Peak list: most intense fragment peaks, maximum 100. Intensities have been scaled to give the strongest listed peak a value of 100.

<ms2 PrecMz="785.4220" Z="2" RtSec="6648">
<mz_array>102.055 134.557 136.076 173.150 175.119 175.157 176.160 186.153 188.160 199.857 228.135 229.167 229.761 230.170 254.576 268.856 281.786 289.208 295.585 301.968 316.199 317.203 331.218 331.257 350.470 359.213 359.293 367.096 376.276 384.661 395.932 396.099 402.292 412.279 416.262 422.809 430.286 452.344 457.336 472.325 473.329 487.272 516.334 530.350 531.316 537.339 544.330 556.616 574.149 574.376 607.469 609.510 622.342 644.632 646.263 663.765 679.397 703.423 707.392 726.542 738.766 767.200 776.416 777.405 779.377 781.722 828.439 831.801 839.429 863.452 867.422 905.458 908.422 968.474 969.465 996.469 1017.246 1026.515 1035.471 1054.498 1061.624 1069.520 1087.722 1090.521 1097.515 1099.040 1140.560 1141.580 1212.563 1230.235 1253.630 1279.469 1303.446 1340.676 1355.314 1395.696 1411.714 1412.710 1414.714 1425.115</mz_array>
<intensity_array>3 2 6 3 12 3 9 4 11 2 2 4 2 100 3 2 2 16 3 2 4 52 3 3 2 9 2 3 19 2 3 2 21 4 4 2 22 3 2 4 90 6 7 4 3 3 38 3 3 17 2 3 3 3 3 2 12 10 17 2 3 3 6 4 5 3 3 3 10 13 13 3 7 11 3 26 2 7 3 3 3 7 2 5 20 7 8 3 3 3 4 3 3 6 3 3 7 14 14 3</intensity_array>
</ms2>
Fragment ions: 102.055 [imm E], 136.076 [imm Y], 228.135 [IN internal], 230.170 [intact tag], 289.208 [a1], 317.203 [b1], 376.276 [y1], 402.292 [a2], 412.279 [b2-H2O], 430.286 [b2], 473.329 [y2], 516.334 [a3], 544.330 [b3], 574.376 [y3], 679.397 [a4], 703.423 [y4], 707.392 [b4], 776.416 [precursor-H2O++], 839.429 [a5], 863.452 [y5], 867.422 [b5], 968.474 [a6], 969.465 [a6 isotope], 996.469 [b6], 1026.515 [y6], 1069.520 [a7], 1097.515 [b7], 1140.560 [y7], 1141.580 [y7 isotope], 1253.630 [y8]
Peptide candidates:
1. [+229.1629]-SINYC[+57.0215]ETPK[+229.1629] [0.99]
Elemental formula: C63[13C]8H114N14[15N]2O21S | Precursor mass error: +1.3 ppm | Explained intensity: 68% | Backbone bonds with an ion: 8 of 8 | From protein: Nebulin (Neb, A0A571BF58) | Location: 393-401 | Protein's organism: Mus musculus

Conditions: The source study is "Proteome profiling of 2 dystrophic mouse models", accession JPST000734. The sample is from Mus musculus. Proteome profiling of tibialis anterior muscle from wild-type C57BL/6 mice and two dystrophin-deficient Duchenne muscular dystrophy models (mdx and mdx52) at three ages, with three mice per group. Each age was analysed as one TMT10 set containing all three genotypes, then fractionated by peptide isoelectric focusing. Sample details: strain: C57BL/6 background; material: tibialis anterior muscle; health: mixed: healthy and Duchenne muscular dystrophy models; time: 80 weeks of age; multiplexed genotypes: wild type, mdx, mdx52 (3 mice each). Protease: trypsin. MS2 spectra: HCD, acquired on Q Exactive.